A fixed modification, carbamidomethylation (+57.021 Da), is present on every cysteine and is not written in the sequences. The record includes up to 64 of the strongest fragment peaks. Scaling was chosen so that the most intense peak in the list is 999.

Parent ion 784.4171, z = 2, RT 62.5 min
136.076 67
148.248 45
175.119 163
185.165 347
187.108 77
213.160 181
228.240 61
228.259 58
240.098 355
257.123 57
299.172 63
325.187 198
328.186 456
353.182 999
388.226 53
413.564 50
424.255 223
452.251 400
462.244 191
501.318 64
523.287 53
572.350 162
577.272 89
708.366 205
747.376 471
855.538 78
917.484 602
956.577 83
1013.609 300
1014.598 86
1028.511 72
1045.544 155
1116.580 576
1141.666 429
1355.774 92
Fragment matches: y1 at 175.119 | y3 at 462.244 | y4 at 577.272 | y6 at 747.376 | y8 at 917.484 | y9 at 1045.544 | y10 at 1116.580 | b2 at 240.098 | b3 at 353.182 | b4 at 452.251 | b5 at 523.287 | b7 at 708.366 | y9-NH3 at 1028.511 | a3 at 325.187 | a4 at 424.255 | internal AQG at 257.123 | internal VAQ at 299.172
Suggested sequence: (-17.03)-QQLVAQGIGLDTWR - high, 99%
Elemental formula: C70H110N20O21; Theoretical neutral mass: 1566.8154 Da; Explained intensity: 64%; Cleavages seen: 10 of 13; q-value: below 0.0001; Organism: Caulobacter vibrioides; Precursor neutral mass: 1566.820 Da; Residues the ladder does not order: Q1-Q2, G9-L10, T12-W13
Probable co-eluting peptide: VLDVGAGTGLLAIAAAR [z=2] - b2 at 213.160 | b3 at 328.186 | y5 at 501.318 | y6 at 572.350 | y9 at 855.538 | y11 at 1013.609 | y13 at 1141.666

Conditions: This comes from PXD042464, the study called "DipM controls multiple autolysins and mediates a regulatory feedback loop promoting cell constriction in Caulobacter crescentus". The specimen is from Caulobacter vibrioides. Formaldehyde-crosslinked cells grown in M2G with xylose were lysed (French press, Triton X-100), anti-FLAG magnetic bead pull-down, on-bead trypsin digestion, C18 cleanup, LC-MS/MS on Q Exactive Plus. The sample: strain: NA1000 derivative; material: cells; extract: anti-FLAG co-immunoprecipitation after formaldehyde crosslinking. The enzyme used for digestion was trypsin. These are HCD spectra acquired on Q Exactive Plus.